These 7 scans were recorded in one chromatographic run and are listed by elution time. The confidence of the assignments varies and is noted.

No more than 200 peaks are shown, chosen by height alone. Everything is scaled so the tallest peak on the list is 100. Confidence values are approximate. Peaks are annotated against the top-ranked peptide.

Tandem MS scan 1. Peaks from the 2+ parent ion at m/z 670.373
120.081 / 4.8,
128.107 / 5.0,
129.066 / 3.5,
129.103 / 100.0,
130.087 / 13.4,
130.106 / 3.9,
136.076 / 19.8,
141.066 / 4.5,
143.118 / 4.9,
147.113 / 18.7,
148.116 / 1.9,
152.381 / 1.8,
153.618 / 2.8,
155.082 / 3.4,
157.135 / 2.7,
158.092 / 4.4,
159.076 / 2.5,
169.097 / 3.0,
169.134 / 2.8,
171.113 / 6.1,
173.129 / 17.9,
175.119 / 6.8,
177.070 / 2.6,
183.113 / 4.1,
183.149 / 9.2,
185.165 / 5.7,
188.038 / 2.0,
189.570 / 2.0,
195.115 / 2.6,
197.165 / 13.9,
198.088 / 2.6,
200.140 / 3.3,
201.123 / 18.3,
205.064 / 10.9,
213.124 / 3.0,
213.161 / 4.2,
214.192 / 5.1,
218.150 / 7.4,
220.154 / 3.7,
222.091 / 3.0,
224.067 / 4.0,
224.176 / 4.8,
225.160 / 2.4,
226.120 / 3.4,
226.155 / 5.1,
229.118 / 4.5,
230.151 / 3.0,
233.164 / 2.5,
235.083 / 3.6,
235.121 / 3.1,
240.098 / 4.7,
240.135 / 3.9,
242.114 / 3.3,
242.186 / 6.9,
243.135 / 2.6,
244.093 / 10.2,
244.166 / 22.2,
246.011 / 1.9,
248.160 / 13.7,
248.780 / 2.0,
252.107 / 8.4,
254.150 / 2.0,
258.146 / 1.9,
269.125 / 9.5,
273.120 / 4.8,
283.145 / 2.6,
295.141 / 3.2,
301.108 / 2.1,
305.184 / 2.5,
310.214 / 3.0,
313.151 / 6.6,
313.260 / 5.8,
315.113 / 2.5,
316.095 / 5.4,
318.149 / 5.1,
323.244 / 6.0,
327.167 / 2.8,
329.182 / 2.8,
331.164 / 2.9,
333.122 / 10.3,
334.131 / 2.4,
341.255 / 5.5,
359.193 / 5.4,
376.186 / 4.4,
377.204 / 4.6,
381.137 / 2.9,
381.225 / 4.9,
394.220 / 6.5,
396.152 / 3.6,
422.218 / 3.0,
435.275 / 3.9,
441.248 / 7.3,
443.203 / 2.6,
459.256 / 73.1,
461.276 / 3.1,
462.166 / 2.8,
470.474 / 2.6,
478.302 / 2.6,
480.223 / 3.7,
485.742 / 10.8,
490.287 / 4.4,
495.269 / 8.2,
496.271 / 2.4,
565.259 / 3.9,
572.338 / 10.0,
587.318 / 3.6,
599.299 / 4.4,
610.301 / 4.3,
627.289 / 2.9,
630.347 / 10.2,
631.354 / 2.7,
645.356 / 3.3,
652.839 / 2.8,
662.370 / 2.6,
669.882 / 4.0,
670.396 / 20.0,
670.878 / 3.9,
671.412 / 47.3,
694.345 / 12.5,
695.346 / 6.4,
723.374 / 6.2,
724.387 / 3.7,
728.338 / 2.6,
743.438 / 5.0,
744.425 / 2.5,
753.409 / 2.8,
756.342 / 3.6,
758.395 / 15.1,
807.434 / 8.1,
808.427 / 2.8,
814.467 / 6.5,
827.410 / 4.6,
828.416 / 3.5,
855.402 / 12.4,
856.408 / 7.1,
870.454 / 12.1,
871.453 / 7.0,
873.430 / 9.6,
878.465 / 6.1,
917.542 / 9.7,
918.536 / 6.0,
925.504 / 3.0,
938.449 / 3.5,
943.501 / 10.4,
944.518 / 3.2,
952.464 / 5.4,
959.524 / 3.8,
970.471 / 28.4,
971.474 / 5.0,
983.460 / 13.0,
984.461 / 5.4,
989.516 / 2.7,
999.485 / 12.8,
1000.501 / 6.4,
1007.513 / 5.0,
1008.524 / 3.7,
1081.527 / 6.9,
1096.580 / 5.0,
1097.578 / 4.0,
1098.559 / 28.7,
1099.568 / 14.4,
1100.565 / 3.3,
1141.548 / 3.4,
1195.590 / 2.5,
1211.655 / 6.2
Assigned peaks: immonium F (120.081) | y1-H2O (129.103) | y1-NH3 (130.087) | y1-H2O isotope (130.106) | y1 (147.113) | y1 isotope (148.116) | a2 (214.192) | b2-H2O (224.176) | b2-NH3 (225.160) | y2-H2O (226.155) | b2 (242.186) | y2 (244.166) | a3 (313.260) | b3-H2O (323.244) | b3 (341.255) | int(VEF) (376.186) | y3 (381.225) | int(LN(deam)NH) (480.223) | y4 (495.269) | y4 isotope (496.271) | y5 (610.301) | y6 (723.374) | y7 (870.454) | y7 isotope (871.453) | b8 (959.524) | y8 (999.485) | y9-NH3 (1081.527) | b9 (1096.580) | b9 isotope (1097.578) | y9 (1098.559) | y9 isotope (1099.568) | y9 2nd isotope (1100.565) | y10 (1211.655)
Best hit: KIVEFLN(deam)NHPK
Conf.: high, 95%
Close rivals: KIVEFLNN(deam)HPK [very low, 5%]
These differ only in where the modification sits.
PTMs: deamidation on N7
Cleavages seen: 10 of 10

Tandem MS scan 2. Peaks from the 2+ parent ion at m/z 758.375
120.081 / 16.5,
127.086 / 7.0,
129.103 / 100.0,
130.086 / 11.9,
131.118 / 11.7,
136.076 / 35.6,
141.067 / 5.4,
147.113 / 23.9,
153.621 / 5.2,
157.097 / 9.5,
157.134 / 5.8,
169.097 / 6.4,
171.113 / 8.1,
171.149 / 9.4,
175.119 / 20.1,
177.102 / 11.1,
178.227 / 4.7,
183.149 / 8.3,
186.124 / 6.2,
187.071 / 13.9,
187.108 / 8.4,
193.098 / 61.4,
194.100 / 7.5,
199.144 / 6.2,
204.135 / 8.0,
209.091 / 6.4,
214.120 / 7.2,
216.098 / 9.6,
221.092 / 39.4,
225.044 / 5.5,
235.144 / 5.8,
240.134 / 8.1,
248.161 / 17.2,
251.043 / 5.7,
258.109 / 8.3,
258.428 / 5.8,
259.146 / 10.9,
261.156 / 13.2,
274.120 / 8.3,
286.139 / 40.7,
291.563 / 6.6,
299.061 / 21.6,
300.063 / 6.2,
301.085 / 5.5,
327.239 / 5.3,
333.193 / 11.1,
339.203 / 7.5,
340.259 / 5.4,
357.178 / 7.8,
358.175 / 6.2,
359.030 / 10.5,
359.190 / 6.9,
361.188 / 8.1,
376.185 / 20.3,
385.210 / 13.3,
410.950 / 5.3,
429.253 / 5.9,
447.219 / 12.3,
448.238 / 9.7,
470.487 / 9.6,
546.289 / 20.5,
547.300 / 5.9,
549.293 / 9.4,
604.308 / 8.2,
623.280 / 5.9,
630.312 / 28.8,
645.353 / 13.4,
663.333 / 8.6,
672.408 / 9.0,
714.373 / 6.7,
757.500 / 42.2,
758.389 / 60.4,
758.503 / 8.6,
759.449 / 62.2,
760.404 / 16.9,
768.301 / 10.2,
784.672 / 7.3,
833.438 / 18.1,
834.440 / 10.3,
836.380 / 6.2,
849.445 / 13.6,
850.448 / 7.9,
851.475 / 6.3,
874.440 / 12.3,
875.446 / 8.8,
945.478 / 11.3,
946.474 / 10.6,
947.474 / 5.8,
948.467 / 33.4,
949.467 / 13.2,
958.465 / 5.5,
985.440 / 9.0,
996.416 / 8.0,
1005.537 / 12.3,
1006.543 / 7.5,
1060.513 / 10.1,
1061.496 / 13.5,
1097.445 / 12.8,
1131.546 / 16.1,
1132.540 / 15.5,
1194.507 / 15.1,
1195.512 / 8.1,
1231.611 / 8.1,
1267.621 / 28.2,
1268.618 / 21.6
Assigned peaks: y1 (175.119) | b2 (187.071) | b3 (286.139) | b4 (385.210) | y5 (604.308) | y7 (760.404) | y8 (874.440) | y8 isotope (875.446) | y9 (945.478) | y9 isotope (946.474) | y9 2nd isotope (947.474) | y10 (1060.513) | y11 (1131.546) | y11 isotope (1132.540)
Best hit: ADVVADANGVNN(deam)TVR
Conf.: low, 50%
Close rivals: ADVVADANGVN(deam)NTVR [very low, 35%]
These differ only in where the modification sits.

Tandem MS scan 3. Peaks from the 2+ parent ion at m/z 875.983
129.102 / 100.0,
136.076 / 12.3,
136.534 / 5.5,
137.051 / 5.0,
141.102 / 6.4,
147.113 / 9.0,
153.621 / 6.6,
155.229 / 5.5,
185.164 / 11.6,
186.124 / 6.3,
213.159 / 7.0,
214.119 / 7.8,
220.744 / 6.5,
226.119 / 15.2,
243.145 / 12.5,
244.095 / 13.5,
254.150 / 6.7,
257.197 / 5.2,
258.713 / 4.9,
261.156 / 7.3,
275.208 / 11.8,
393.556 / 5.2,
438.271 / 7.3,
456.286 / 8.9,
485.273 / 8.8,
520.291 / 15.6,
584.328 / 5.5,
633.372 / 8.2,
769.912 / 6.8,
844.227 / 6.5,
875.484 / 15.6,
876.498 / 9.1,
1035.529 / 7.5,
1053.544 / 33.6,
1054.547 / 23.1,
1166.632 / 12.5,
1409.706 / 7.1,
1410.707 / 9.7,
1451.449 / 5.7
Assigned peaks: y1-H2O (129.102) | immonium Y (136.076) | y1 (147.113) | a2 (185.164) | b2 (213.159) | y2-H2O (257.197) | y2 (275.208) | b4-H2O (438.271) | b4 (456.286) | int(LKDQ) (485.273) | y4 (520.291) | y5 (633.372) | prec²⁺ (875.484) | y9-H2O (1035.529) | y9 (1053.544) | y9 isotope (1054.547) | y10 (1166.632) | y12 (1409.706) | y12 isotope (1410.707)
Best hit: VLKDQIGYEALMNKK isolated at M+1
Conf.: very high, 99%
Close rivals: n/a
PTMs: none
Cleavages seen: 9 of 14

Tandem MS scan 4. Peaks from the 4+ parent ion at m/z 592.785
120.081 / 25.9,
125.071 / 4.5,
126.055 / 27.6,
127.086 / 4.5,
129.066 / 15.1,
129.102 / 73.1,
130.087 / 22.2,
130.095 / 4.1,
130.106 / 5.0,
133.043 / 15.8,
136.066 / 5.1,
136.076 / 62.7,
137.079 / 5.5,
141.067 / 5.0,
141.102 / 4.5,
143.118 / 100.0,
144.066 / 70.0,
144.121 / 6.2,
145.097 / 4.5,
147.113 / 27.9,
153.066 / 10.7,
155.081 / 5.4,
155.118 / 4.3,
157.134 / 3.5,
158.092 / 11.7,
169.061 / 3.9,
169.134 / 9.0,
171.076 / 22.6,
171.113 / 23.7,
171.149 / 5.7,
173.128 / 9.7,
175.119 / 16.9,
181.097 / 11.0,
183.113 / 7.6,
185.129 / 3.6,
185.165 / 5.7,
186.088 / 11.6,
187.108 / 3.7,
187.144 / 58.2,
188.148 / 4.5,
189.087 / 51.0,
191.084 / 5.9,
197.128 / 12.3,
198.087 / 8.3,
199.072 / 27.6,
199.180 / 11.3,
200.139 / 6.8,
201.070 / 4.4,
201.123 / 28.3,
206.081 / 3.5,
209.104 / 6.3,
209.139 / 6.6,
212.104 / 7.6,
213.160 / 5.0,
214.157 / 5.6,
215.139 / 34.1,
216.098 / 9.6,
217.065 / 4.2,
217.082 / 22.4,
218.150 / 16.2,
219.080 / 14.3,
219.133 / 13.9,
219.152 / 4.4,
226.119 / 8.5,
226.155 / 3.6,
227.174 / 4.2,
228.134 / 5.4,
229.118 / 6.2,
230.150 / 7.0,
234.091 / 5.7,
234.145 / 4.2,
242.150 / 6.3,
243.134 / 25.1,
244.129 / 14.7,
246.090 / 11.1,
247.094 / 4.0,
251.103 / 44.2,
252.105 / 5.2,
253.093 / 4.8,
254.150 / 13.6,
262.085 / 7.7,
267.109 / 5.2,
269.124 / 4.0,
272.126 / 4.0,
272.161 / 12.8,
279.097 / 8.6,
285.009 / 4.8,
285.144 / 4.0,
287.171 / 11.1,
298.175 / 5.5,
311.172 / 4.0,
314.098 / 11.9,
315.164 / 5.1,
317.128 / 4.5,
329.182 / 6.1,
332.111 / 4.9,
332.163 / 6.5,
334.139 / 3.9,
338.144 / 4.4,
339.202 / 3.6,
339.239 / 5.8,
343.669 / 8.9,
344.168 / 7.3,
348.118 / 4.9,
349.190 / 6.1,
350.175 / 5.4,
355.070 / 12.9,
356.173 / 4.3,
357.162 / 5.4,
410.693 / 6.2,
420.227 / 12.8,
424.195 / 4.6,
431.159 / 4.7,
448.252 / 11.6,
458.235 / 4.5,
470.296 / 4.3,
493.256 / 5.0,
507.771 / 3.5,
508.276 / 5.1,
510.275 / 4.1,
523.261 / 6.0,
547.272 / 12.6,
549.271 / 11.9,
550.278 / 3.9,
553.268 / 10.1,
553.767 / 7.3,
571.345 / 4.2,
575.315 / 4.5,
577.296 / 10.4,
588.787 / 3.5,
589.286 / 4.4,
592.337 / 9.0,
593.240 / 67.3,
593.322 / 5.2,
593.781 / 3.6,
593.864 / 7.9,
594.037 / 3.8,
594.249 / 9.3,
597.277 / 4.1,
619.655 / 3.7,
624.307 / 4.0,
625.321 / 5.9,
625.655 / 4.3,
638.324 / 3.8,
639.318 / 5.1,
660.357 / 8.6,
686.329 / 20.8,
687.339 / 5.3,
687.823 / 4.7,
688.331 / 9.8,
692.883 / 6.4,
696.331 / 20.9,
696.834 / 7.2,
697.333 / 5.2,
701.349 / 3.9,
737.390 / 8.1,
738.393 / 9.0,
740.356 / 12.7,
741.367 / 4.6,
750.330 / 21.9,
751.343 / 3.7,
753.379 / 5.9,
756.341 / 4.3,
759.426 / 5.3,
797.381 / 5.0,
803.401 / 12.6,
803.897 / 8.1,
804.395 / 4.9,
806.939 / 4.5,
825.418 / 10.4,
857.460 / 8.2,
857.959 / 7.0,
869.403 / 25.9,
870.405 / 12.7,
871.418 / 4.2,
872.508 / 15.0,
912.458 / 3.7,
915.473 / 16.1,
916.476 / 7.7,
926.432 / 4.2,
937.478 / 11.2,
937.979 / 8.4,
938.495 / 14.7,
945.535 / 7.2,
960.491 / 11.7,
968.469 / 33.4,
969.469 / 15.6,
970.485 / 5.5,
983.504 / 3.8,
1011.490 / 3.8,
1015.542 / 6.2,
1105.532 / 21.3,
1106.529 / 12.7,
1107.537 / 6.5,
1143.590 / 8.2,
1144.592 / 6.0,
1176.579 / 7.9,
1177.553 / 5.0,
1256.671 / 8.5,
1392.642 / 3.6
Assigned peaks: y1-H2O (129.102) | y1-NH3 (130.087) | y1-H2O isotope (130.106) | immonium C(cam) (133.043) | immonium Y (136.076) | immonium Y isotope (137.079) | y1 (147.113) | a2 (189.087) | b2-H2O (199.072) | y2-H2O (200.139) | y2-NH3 (201.123) | b2 (217.082) | y2 (218.150) | y2 isotope (219.152) | b3-H2O (314.098) | b3 (332.111) | y3-NH3 (332.163) | int(HEA) (338.144) | y6²⁺ (343.669) | y6²⁺ isotope (344.168) | y3 (349.190) | y4 (420.227) | y8²⁺ (458.235) | int(LDKI) (470.296) | y9²⁺ (507.771) | y5 (549.271) | y5 isotope (550.278) | y16³⁺ (625.321) | y16³⁺ isotope (625.655) | y6 (686.329) | y12²⁺ (692.883) | y14²⁺ (806.939) | y15²⁺ (857.460) | y15²⁺ isotope (857.959) | y8 (915.473) | y8 isotope (916.476) | y16²⁺ (937.478) | y16²⁺ isotope (937.979) | y10 (1143.590) | y10 isotope (1144.592) | y11 (1256.671)
Best hit: DTN(deam)YC(cam)TLDKIEVTKHEAMAK
Conf.: moderate, 80%
Close rivals: DTNYC(cam)TLDKIEVTKHEAMAK isolated at M+1 [very low, 10%]
Either deamidation, or the instrument picked a heavier isotope.

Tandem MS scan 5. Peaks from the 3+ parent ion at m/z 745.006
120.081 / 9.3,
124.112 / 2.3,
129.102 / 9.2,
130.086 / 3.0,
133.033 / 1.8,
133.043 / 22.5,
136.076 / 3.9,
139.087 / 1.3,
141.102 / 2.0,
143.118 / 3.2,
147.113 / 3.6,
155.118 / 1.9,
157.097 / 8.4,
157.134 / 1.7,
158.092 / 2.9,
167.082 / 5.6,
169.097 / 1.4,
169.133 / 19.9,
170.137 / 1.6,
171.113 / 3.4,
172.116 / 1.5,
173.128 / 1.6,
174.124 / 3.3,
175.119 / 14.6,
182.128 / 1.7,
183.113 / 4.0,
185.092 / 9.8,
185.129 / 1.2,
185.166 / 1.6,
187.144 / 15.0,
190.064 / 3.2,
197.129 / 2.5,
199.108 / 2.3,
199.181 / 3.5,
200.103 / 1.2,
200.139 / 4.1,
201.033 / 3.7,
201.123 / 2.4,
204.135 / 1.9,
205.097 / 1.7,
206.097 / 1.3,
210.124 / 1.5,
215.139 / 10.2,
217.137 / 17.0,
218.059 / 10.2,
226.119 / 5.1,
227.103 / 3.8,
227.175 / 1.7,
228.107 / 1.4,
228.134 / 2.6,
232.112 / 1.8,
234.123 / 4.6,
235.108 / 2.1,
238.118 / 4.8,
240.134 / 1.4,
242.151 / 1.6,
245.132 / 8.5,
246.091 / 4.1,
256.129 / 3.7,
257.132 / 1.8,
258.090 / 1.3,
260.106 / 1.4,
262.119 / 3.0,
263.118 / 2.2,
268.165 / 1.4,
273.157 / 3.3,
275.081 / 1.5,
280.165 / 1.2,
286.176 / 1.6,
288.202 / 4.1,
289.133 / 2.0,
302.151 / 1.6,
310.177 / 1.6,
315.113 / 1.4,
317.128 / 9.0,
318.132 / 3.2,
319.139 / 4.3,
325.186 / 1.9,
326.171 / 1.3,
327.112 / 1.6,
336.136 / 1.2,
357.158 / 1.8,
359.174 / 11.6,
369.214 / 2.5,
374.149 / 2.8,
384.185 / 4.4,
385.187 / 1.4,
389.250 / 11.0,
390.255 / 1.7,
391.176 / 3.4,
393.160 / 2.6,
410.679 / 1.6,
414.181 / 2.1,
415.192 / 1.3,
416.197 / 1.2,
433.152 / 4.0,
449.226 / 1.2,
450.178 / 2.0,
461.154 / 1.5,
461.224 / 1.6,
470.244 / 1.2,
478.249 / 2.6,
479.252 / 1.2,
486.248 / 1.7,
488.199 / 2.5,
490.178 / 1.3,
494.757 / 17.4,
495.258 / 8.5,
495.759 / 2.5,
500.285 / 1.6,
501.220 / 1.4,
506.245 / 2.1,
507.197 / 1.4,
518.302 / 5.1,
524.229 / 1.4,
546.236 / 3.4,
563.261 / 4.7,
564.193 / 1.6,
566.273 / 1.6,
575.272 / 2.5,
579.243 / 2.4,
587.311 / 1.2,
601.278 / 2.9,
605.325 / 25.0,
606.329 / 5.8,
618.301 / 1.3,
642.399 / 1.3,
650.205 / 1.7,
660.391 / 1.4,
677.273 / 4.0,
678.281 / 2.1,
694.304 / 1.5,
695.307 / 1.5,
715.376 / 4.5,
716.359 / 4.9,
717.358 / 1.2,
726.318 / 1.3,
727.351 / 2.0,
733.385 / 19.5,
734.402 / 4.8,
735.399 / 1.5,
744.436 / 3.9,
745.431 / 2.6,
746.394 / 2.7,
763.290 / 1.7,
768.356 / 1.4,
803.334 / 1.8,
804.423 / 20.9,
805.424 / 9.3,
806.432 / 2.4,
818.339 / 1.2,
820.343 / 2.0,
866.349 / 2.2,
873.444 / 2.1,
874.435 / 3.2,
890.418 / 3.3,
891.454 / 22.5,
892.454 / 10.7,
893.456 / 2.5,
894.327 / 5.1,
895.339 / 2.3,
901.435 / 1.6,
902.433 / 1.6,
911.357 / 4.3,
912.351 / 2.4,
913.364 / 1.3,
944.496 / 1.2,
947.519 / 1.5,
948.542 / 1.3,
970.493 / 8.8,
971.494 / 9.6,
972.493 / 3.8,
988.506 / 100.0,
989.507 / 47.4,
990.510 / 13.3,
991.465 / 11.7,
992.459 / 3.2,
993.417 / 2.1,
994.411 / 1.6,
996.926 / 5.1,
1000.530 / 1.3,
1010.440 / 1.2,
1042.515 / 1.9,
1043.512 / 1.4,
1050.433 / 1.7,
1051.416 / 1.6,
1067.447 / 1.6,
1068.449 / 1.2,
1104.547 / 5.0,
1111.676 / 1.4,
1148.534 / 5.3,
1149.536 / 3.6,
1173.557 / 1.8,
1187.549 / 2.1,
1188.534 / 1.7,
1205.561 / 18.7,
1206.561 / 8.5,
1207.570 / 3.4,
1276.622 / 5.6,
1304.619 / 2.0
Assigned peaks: immonium F (120.081) | int(VG-CO) (129.102) | immonium C(cam) (133.043) | int(VG) (157.097) | y1-NH3 (158.092) | int(PS-H2O) (167.082) | y1 (175.119) | int(PS) (185.092) | int(TL-CO) (187.144) | int(GC(cam)-CO) (190.064) | int(TL-H2O) (197.129) | int(AQ) (200.103) | int(FG) (205.097) | int(TL) (215.139) | a2 (217.137) | int(GC(cam)) (218.059) | int(C(cam)V-CO) (232.112) | int(NF-CO) (234.123) | int(PSA-H2O) (238.118) | b2 (245.132) | int(MN) (246.091) | int(PSA) (256.129) | int(C(cam)P) (258.090) | int(C(cam)V) (260.106) | int(NF) (262.119) | y2 (288.202) | int(GC(cam)P) (315.113) | int(GC(cam)V) (317.128) | int(SET) (318.132) | int(NFG) (319.139) | b3 (359.174) | int(GC(cam)VG) (374.149) | int(PSAQ) (384.185) | int(PSAQ) isotope (385.187) | y3 (389.250) | y3 isotope (390.255) | int(MNF) (393.160) | int(VGC(cam)P) (414.181) | int(MNFG) (450.178) | a4 (478.249) | a4 isotope (479.252) | y9-NH3²⁺ (486.248) | y9²⁺ (494.757) | y9²⁺ isotope (495.258) | y9²⁺ 2nd isotope (495.759) | y4-H2O (500.285) | b4 (506.245) | b5-NH3 (546.236) | b5 (563.261) | y5-H2O (587.311) | y5 (605.325) | y5 isotope (606.329) | y6-H2O (715.376) | y6-NH3 (716.359) | y6-NH3 isotope (717.358) | y6 (733.385) | y7 (804.423) | y7 isotope (805.424) | y7 2nd isotope (806.432) | y8-H2O (873.444) | y8-NH3 (874.435) | y8 (891.454) | y8 isotope (892.454) | y8 2nd isotope (893.456) | y9-H2O (970.493) | y9-H2O isotope (971.494) | y9-H2O 2nd isotope (972.493) | y9 (988.506) | y9 isotope (989.507) | y9 2nd isotope (990.510) | y19-H2O²⁺ (1050.433) | y10 (1148.534) | y10 isotope (1149.536) | y11-H2O (1187.549) | y11-NH3 (1188.534) | y11 (1205.561) | y11 isotope (1206.561) | y11 2nd isotope (1207.570) | y12 (1304.619)
Best hit: LMNFGM(ox)GC(cam)VGC(cam)PSAQSETLR isolated at M+2
Conf.: high, 90%
Close rivals: n/a
PTMs: oxidation on M6, carbamidomethylation on C8 and carbamidomethylation on C11
Cleavages seen: 15 of 19

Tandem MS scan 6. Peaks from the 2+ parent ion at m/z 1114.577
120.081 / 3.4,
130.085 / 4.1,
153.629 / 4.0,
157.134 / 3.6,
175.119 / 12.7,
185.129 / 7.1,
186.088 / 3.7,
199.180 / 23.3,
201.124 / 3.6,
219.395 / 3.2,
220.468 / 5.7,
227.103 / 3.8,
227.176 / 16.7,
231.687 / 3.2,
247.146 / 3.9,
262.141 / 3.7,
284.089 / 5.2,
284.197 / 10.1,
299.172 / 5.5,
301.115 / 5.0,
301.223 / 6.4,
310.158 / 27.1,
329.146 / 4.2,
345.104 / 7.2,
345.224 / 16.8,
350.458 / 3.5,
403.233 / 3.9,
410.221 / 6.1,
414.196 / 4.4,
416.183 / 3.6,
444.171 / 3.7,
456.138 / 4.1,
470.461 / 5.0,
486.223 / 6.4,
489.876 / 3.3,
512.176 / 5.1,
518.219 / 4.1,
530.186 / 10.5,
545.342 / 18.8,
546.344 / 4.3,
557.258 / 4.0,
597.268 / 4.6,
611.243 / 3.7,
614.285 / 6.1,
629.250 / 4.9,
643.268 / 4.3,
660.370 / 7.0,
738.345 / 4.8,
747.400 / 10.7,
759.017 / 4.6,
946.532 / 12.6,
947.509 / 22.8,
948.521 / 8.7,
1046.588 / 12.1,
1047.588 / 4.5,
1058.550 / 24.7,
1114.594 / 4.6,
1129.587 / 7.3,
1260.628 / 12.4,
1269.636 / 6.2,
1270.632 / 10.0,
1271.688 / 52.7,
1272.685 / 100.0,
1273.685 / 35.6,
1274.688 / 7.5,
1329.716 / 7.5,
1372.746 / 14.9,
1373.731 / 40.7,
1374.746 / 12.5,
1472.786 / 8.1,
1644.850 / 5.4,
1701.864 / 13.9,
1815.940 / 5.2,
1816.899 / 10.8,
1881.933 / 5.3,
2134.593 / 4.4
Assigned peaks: y1 (175.119) | int(GQ) (186.088) | a2 (199.180) | int(VT) (201.124) | int(PE) (227.103) | b2 (227.176) | b3 (284.197) | int(IGQ) (299.172) | int(GQD) (301.115) | int(GGDV) (329.146) | int(DGGD) (345.104) | y3 (345.224) | int(IGQD) (414.196) | y5 (545.342) | y5 isotope (546.344) | y6 (660.370) | b8-H2O (738.345) | y9 (947.509) | y10 (1046.588) | y10 isotope (1047.588) | y12 (1272.685) | y12 isotope (1273.685) | y12 2nd isotope (1274.688) | y13 (1373.731) | y14 (1472.786) | y16 (1644.850) | y17 (1701.864) | y18 (1816.899)
Best hit: IIGQDGGDVTPEVSSIN(deam)TVGLR
Conf.: very high, 98%
Close rivals: n/a
PTMs: deamidation on N17
Cleavages seen: 14 of 21

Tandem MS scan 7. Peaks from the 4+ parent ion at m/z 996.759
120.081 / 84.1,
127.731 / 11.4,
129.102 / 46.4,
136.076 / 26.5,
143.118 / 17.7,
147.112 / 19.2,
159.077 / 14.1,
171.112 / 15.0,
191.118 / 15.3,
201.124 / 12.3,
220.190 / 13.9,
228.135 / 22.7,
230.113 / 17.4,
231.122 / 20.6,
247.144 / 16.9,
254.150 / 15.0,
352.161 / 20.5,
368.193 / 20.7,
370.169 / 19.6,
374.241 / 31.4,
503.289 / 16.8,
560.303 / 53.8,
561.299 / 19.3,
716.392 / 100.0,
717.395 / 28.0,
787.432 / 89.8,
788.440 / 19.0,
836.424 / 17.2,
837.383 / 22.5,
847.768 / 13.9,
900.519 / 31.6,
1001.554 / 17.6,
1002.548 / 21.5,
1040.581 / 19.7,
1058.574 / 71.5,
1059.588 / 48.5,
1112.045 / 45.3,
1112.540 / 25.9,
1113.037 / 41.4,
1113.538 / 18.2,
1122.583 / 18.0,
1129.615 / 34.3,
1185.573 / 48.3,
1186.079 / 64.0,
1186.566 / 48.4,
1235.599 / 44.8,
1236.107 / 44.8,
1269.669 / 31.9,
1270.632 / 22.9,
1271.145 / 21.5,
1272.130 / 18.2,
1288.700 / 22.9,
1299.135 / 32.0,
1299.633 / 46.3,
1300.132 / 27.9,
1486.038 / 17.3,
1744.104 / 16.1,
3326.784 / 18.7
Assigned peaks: immonium F (120.081) | y1-H2O (129.102) | immonium Y (136.076) | int(VA-CO) (143.118) | y1 (147.112) | int(GT) (159.077) | int(VA) (171.112) | int(NL) (228.135) | int(GTA) (230.113) | int(FV) (247.144) | int(HVD) (352.161) | y3 (374.241) | y4 (503.289) | y5 (560.303) | y7 (716.392) | y7 isotope (717.395) | y8 (787.432) | y8 isotope (788.440) | y9 (900.519) | y10 (1001.554) | y11-H2O (1040.581) | y11 (1058.574) | b19²⁺ (1112.045) | b19²⁺ isotope (1112.540) | b19²⁺ 2nd isotope (1113.037) | b19²⁺ 3rd isotope (1113.538) | y12 (1129.615) | b20²⁺ (1185.573) | b20²⁺ isotope (1186.079) | y14-H2O (1269.669) | b22²⁺ (1270.632) | b23²⁺ (1299.135) | b23²⁺ isotope (1299.633) | b23²⁺ 2nd isotope (1300.132)
Best hit: KHYETTAEEILEDLQHVDAFVAGVGTAGTLAGVGENLK isolated at M+1
Conf.: high, 90%
Close rivals: n/a
PTMs: none
Cleavages seen: 14 of 37

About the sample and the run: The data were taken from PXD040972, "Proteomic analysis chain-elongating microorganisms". Sample conditions: organism: Clostridium kluyveri-dominated enrichment culture; material: cell pellet; medium: mineral medium. The protein sample was treated with trypsin for digestion. Fragmentation by HCD; spectra measured on Q Exactive.